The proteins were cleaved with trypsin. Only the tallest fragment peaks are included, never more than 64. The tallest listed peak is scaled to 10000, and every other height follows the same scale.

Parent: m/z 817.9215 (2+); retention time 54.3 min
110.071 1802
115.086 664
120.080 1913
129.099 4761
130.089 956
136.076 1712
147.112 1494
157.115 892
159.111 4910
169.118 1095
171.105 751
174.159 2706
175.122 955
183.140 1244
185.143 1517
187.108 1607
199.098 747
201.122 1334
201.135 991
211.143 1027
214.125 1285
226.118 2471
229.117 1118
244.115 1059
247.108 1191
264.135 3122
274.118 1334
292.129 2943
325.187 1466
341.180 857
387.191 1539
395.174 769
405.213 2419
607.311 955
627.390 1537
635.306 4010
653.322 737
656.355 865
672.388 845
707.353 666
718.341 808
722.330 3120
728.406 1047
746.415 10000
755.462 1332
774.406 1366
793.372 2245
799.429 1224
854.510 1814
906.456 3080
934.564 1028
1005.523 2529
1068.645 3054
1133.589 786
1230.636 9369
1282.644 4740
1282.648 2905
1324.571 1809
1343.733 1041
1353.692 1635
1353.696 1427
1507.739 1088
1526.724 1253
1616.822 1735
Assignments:
- Imm-F, 120.080
- Imm-Y, 136.076
- y1, 147.112
- a2, 264.135
- b2-H2O, 274.118
- b2, 292.129
- int PQV, 325.187
- b3, 405.213
- y11-NH3²⁺, 607.311
- y5, 635.306
- y6, 722.330
- y7, 793.372
- y8, 906.456
- y9, 1005.523
- y10, 1133.589
- y11, 1230.636
- y12, 1343.733
Putative IDs: {"QYLPQVLASPFEDK": 0.99}
Elemental formula: C76H115N17O23
Precursor mass error: -4.1 ppm
Intensity explained: 35%
Bond coverage: 9 of 13
Observed mass: 1633.828 Da
Specificity: one end was not made by the enzyme